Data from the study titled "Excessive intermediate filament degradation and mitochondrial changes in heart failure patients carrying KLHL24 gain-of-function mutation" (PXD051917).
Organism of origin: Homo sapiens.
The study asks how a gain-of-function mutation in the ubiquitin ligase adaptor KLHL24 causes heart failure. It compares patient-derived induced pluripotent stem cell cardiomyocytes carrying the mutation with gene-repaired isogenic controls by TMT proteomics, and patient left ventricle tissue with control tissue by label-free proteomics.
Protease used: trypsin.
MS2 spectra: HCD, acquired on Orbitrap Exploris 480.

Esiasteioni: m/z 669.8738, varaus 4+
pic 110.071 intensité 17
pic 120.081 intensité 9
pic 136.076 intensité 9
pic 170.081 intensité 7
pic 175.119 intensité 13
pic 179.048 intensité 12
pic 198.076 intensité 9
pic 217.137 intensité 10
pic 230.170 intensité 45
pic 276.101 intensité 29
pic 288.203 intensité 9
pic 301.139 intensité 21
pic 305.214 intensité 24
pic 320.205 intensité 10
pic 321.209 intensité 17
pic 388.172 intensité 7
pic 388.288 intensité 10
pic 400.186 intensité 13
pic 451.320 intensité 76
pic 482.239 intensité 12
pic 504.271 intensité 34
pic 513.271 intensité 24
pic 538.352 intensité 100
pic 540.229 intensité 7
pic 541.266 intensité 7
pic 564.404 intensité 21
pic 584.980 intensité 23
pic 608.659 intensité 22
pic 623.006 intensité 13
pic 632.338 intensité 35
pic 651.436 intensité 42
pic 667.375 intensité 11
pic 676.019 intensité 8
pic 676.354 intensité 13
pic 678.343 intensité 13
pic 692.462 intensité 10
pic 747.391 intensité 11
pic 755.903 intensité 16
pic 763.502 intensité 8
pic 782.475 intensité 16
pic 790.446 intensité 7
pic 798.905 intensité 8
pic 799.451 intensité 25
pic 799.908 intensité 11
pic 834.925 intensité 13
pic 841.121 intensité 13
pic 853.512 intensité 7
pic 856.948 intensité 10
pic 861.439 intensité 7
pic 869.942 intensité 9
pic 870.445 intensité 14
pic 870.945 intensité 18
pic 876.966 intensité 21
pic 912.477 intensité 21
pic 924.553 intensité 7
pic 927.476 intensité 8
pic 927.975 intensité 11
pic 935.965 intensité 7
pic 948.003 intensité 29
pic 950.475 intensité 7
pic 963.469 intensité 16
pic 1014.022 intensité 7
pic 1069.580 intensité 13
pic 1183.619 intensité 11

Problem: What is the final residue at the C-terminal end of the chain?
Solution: Lysine (K).

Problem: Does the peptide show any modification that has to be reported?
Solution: Yes, report a TMTpro tag on the N-terminus, a TMTpro tag on K6 and a TMTpro tag on K15.

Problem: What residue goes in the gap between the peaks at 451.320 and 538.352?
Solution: Measured gap 87.032 versus residue mass 87.032: a match to serine (S).

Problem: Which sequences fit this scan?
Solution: [+304.2071]-EREEDK[+304.2071]DLEAAMLSK[+304.2071] (99%)

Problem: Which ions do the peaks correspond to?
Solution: 305.214 tag ion | 451.320 y1 | 482.239 b5 2+ | 504.271 b7 3+ | 538.352 y2 | 584.980 b9 3+ | 608.659 b10 3+ | 632.338 b11 3+ | 651.436 y3 | 676.019 b12 3+ | 676.354 b12 3+ 13C | 747.391 b7-NH3 2+ | 755.903 b7 2+ | 782.475 y4 | 853.512 y5 | 876.966 b9 2+ | 912.477 b10 2+ | 924.553 y6 | 948.003 b11 2+ | 963.469 b5

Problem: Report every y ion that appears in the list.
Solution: y1, y2, y3, y4, y5 and y6.

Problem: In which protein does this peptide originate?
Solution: [F-actin]-monooxygenase MICAL3 (MICAL3, Q7RTP6), residues 1981 to 1995.